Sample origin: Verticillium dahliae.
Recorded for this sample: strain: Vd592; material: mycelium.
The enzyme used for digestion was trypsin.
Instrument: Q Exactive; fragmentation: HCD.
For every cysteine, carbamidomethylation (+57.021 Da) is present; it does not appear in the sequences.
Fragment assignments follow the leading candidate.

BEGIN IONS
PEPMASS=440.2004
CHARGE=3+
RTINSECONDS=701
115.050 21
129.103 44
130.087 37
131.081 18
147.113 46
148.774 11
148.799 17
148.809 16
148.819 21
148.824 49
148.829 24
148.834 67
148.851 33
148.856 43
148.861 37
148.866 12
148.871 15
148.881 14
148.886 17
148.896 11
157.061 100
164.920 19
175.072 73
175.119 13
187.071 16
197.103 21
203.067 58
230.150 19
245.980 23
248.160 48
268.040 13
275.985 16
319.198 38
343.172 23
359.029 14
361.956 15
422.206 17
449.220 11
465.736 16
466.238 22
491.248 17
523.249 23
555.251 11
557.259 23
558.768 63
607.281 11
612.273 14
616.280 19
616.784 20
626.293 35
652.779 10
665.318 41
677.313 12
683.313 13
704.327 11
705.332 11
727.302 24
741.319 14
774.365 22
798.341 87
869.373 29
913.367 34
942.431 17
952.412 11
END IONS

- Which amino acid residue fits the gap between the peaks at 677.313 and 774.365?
  The residue matching the gap of 97.052 is proline (P), residue mass 97.053.

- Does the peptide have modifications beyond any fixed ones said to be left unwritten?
  Yes. Modification(s): deamidation on N8.

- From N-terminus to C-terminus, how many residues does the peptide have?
  Length: 13 residues.

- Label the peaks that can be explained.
  175.072 a2
558.768 y11 2+
203.067 b2
248.160 y2
147.113 y1
129.103 y1-H2O
319.198 y3
130.087 y1-NH3
343.172 int ADR
523.249 y10 2+
774.365 y8
616.784 y12 2+ iso1
230.150 y2-H2O
616.280 y12 2+
491.248 y5
465.736 y9 2+
677.313 y7
607.281 y12-H2O 2+

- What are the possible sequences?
  SDADRPAN[Deamidated]GDATK (prob. 98%)

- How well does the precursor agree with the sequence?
  The calculated m/z comes out at 440.2005, for an error of -0.2 ppm.

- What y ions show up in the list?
  y1, y2, y3, y5, y7, y8, y9, y10, y11 and y12.

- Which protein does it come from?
  Uncharacterized protein (BJF96_g5163, A0A2J8C3F8), residues 349 to 361; it is shared, with other genes numbering 1.